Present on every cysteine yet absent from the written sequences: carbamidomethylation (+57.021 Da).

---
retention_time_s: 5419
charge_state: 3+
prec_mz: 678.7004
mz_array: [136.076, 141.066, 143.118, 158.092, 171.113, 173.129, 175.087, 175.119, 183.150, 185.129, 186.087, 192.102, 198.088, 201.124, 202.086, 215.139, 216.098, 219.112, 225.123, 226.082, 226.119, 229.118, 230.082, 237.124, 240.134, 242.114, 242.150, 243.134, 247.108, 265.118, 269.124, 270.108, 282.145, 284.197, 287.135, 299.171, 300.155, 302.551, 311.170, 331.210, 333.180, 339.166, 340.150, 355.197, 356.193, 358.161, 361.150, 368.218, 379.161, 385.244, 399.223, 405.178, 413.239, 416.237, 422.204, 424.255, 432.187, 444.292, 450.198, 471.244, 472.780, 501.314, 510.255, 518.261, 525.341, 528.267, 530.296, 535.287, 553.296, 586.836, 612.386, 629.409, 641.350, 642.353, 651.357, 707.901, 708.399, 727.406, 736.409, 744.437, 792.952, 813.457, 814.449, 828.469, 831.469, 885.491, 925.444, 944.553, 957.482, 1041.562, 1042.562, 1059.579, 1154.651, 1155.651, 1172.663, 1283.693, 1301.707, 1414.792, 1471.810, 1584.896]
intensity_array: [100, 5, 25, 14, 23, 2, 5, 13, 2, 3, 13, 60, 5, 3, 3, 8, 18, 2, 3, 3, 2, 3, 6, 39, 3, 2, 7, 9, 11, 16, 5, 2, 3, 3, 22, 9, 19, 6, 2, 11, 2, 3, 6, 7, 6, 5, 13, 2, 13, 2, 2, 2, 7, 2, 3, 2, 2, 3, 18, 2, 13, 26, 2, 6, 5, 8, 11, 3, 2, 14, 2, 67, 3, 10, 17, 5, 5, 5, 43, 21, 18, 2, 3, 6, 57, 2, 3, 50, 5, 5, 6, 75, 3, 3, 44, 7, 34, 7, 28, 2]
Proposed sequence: YTNALGLELDLSDKGLGVR
Assignment confidence: 0.99
Alternative assignments: none close
Theoretical neutral mass: 2033.0793 Da; Explained intensity: 87%; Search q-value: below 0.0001; Protein match: Glutaredoxin-dependent peroxiredoxin (KK1_013272, A0A151TIT0); Position in protein: 108-126; Species: Cajanus cajan; Measured neutral mass: 2033.079 Da; Residues whose order the peaks leave open: Y1-T2, G17-V18
Assignments:
136.08	Imm-Y
1059.58	y10
629.41	y6
831.47	y8
944.55	y9
1172.66	y11
736.41	y14^2
237.12	a2
1301.71	y12
1471.81	y14
501.31	y5
143.12	int(LG-CO)
171.11	int(LG)
287.14	int(TNA)
744.44	y7
300.16	int(GLE)
450.20	b4
792.95	y15^2
216.10	int(TN)
651.36	y12^2
265.12	b2
586.84	y11^2
158.09	y1-NH3
175.12	y1
379.16	b3
472.78	y9^2
361.15	b3-H2O
186.09	int(NA)
247.11	b2-H2O
530.30	y10^2
331.21	y3
642.35	y12-H2O^2
243.13	int(LE)
299.17	int(NAL)
215.14	int(LE-CO)
413.24	int(LGLE)
1414.79	y13
1283.69	y12-H2O
242.15	int(ALG)
828.47	y16^2
340.15	int(ELD-H2O)
1042.56	y10-NH3
356.19	int(NALG)
708.40	y13^2+i
1041.56	y10-H2O
707.90	y13^2
198.09	int(TN-H2O)
358.16	int(ELD)
727.41	y7-NH3
269.12	int(TNA-H2O)
225.12	int(LE-H2O)
201.12	int(LS)
422.20	a4
444.29	y4
1155.65	y11-H2O+i
185.13	int(AL)
284.20	int(LGL)
229.12	int(LD)
282.15	int(GLE-H2O)
1154.65	y11-H2O
814.45	y8-NH3
885.49	y17^2
173.13	int(LS-CO)
416.24	y8^2
1584.90	y15
432.19	b4-H2O
813.46	y8-H2O
612.39	y6-NH3
471.24	int(LELD)

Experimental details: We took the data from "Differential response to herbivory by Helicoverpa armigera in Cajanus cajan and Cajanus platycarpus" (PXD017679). Taxon: Cajanus cajan. Sample details: material: leaf. Digestion enzyme: trypsin. Measured on Q Exactive HF.